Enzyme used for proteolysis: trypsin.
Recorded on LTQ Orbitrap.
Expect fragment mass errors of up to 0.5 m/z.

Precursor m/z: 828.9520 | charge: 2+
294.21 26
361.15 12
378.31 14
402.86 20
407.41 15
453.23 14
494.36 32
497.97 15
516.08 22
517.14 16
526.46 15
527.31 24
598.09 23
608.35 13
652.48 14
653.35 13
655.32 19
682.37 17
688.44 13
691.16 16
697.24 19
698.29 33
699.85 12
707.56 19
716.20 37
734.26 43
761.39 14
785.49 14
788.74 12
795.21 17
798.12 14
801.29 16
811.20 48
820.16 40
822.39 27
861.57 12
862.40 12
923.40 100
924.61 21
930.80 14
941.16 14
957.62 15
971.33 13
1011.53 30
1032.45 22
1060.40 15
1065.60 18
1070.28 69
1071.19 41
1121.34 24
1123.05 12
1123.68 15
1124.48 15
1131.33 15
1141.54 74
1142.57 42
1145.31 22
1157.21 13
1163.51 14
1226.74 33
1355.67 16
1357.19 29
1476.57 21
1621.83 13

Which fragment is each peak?
294.21 y2, 407.41 y3, 494.36 y4, 497.97 b5-H2O, 516.08 b5, 608.35 y5, 707.56 y6, 716.20 b7-H2O, 734.26 b7, 820.16 precursor-H2O^2, 822.39 y7, 923.40 y8, 1070.28 y9, 1071.19 y9 13C, 1124.48 y10-NH3, 1141.54 y10, 1142.57 y10 13C, 1145.31 b11-H2O, 1163.51 b11, 1476.57 b14

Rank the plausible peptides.
VSETVAFTDVNSILR(+6), very high